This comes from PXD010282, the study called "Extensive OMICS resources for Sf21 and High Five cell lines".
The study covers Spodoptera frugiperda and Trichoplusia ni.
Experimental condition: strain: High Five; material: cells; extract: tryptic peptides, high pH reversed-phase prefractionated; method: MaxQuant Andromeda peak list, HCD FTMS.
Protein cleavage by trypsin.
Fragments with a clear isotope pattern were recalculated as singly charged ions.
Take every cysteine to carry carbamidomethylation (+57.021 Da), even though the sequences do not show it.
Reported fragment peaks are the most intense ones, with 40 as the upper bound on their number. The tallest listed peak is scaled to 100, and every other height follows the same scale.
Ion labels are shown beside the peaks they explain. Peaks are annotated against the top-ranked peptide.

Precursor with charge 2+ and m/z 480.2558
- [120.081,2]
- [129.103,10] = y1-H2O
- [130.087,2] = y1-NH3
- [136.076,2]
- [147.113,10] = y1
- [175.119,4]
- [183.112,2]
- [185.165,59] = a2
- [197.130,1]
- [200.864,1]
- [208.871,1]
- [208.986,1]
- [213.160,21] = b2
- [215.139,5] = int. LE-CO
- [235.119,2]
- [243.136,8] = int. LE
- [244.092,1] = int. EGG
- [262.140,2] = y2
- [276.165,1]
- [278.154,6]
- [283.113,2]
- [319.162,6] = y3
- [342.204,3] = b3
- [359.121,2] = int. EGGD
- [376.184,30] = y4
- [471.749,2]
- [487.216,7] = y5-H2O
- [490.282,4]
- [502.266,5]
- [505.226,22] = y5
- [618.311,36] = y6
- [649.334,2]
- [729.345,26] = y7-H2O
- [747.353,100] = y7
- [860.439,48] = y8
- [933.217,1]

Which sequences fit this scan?
1. VLELEGGDK (confidence 99%)

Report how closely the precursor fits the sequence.
The theoretical value, m/z 480.2558, yields a relative error of -0.1 ppm.